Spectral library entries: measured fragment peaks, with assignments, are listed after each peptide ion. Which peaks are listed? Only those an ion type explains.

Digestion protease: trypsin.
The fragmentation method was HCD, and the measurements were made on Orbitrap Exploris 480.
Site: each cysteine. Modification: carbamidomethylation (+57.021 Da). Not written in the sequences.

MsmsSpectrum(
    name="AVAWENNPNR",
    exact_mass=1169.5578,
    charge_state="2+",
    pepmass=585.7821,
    mz_array=np.array([143.118,158.092,159.091,171.112,175.119,230.129,242.149,258.122,386.213,614.301,743.341,929.420,1000.458]),
    intensity_array=np.array([47.2,8.7,17.2,36.5,100.0,7.9,8.9,9.4,11.9,18.9,39.1,24.6,37.3]),
    ann=["a2","y1-NH3","immonium W","b2","y1","internal AW-CO","b3","internal AW","y3","y5","y6","y7","y8"]
)
Posterior probability: 0.90

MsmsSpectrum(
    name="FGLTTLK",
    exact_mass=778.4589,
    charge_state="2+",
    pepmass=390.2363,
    mz_array=np.array([120.081,129.102,130.086,143.118,147.112,171.113,177.102,205.097,215.139,260.197,272.161,318.180,361.244,462.291,575.378,614.390,632.397]),
    intensity_array=np.array([100.0,8.7,4.7,2.0,9.4,1.5,7.2,10.1,1.1,5.8,1.0,1.2,4.4,9.9,11.4,2.2,45.5]),
    ann=["immonium F","y1-H2O","y1-NH3","internal GL-CO","y1","internal GL","a2","b2","internal LT","y2","internal GLT","b3","y3","y4","y5","y6-H2O","y6"]
)
Posterior probability: 0.99

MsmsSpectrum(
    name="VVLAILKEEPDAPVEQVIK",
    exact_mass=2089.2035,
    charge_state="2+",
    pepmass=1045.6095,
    mz_array=np.array([129.102,147.112,199.144,260.196,312.228,383.265,397.281,496.349,609.433,812.488,883.523,981.523,995.617,1095.604,1207.687,1224.646,1278.727,1335.666,1353.688,1481.779,1482.787,1594.867]),
    intensity_array=np.array([31.1,17.9,22.4,17.6,26.8,67.7,18.4,57.8,24.2,23.4,34.1,100.0,58.7,82.7,18.9,31.3,23.7,23.5,57.0,40.2,40.2,27.9]),
    ann=["y1-H2O","y1","b2","y2","b3","b4","internal VLAI","b5","b6","y7","y8","y9-NH3","b9","y10","b11","y11","b12","y12-H2O","y12","y13","y13 isotope","y14"]
)
Posterior probability: 0.99